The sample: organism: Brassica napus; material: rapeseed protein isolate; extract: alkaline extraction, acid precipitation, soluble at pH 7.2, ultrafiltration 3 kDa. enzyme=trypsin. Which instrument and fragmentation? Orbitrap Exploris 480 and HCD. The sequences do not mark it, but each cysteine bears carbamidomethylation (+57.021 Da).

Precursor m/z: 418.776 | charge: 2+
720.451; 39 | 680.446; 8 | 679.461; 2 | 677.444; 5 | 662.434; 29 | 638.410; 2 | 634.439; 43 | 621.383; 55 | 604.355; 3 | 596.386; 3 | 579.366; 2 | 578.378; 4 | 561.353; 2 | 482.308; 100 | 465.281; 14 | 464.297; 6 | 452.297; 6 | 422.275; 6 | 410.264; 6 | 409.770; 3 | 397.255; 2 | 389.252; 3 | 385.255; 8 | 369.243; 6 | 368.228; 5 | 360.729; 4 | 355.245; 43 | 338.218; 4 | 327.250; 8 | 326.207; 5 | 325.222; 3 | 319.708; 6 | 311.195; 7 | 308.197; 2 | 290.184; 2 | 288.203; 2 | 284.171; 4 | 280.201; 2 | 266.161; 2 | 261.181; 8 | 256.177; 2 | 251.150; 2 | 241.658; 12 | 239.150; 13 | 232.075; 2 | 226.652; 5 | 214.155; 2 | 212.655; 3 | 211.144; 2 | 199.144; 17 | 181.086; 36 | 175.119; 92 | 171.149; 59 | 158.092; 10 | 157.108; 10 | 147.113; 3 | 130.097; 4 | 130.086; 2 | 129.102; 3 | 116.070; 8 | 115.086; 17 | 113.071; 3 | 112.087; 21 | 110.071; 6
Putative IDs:
* VVRPPLR (confidence 99%)
Formula: C38H69N13O8
Bond coverage: 6 of 6
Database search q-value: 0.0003
Order not shown by the fragments: none
Marked peaks: 112.087 -> immonium R-NH3, 157.108 -> y1-H2O, 158.092 -> y1-NH3, 171.149 -> a2, 175.119 -> y1, 199.144 -> b2, 211.144 -> int. PL, 226.652 -> b4^2+, 241.658 -> y4^2+, 256.177 -> int. VR, 288.203 -> y2, 308.197 -> int. PPL, 311.195 -> y5-NH3^2+, 319.708 -> y5^2+, 327.250 -> a3, 338.218 -> b3-NH3, 355.245 -> b3, 360.729 -> y6-NH3^2+, 368.228 -> y3-NH3, 369.243 -> y6^2+, 385.255 -> y3, 409.770 -> parent-H2O^2+, 410.264 -> parent-NH3^2+, 452.297 -> b4, 464.297 -> y4-H2O, 465.281 -> y4-NH3, 482.308 -> y4, 621.383 -> y5-NH3, 634.439 -> a6, 638.410 -> y5, 662.434 -> b6, 720.451 -> y6-NH3